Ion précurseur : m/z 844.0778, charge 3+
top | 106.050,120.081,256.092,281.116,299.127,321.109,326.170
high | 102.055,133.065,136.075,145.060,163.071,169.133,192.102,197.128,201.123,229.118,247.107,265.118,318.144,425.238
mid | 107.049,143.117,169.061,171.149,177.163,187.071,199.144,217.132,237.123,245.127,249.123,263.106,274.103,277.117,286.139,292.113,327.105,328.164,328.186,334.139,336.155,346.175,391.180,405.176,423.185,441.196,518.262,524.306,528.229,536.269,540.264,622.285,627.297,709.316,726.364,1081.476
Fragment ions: int PVE 326.17 | imm(F) 120.08 | y1 106.05 | b3-H2O 318.14 | imm(Y) 136.08 | int PVEV 425.24 | y2-H2O 145.06 | y2 163.07 | b2-H2O 247.11 | imm(E) 102.06 | b2 265.12 | a2 237.12 | y3-H2O 274.10 | int PVEVV 524.31 | int PFT-H2O 328.16 | int PFT 346.18 | b5-H2O 518.26 | int DPVE 441.20 | b3 336.16 | b5 536.27 | y3 292.11 | int VEV 328.19 | int PFTFE 622.29 | int PFTFES 709.32 | y4 391.18 | int VEG 286.14
First choice: YTALSPFTFESGISDPVEVVVEGS
ID confidence: strong, 90%
Chemical formula: C115H172N24O40; Theoretical neutral mass: 2529.2163 Da; Mass error: -1.9 ppm; Explained intensity: 51%; Cleavages seen: 7 of 23; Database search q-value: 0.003; From protein: Alpha-1B-glycoprotein (A1bg, Q9EPH1); Residues: 490-513; Species: Rattus norvegicus; Precursor neutral mass: 2529.212 Da; Residues whose order the peaks leave open: Y1-T2, L4-S5, P6-V20

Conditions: The biological material was derived from Rattus norvegicus. Recorded for this sample: method: nanoLC-MS/MS, data-dependent acquisition, label-free. Digestion enzyme: trypsin.